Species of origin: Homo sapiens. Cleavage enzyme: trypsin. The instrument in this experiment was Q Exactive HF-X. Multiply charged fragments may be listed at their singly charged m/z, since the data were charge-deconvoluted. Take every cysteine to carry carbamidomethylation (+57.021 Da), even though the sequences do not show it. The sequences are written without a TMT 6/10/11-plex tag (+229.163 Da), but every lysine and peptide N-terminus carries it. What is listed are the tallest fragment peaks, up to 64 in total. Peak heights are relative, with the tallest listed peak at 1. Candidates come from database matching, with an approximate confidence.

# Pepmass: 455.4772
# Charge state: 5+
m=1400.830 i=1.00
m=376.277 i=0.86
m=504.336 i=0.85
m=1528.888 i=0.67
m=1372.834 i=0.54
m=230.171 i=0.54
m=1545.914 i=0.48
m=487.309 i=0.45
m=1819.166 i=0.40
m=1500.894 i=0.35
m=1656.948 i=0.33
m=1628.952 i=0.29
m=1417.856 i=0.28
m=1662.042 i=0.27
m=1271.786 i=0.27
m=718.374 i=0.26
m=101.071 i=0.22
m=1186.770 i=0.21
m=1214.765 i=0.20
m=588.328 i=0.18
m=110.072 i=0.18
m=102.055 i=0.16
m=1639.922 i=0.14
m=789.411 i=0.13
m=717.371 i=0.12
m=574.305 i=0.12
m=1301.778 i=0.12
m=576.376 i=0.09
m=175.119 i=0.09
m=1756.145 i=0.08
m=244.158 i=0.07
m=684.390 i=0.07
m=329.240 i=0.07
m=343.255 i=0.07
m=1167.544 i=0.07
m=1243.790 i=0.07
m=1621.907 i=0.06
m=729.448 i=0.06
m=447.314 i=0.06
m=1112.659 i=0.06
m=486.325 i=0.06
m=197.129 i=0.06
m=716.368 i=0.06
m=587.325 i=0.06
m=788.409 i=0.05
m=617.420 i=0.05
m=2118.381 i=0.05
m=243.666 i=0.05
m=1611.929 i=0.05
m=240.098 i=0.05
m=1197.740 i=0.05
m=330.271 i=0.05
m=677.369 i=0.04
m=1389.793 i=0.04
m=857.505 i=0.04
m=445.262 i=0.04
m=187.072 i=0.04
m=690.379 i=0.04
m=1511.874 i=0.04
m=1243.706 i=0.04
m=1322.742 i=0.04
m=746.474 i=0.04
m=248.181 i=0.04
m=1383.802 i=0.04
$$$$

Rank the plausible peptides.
{"RLTEQKGEQQIQK": "99%"}

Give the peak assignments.
immonium Q = 101.071, immonium E = 102.055, internal GE = 187.072, intact tag = 230.171, y2-NH3++ = 244.158, y1 = 376.277, y2-H2O = 486.325, y2-NH3 = 487.309, y2 = 504.336, y3 = 617.420, b4 = 729.448, b5 = 857.505, a6 = 1186.770, b6-NH3 = 1197.740, b6 = 1214.765, a7 = 1243.790, b7 = 1271.786, a8 = 1372.834, b8-NH3 = 1383.802, b8 = 1400.830, a9 = 1500.894, b9-NH3 = 1511.874, b9 = 1528.888, a10 = 1628.952, b10-NH3 = 1639.922, b10 = 1656.948

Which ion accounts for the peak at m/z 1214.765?
At m/z 1214.765 the ion is b6, which denotes the first 6 residues (RLTEQK), charge 1+.

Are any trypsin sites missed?
2, namely after R1 and K6.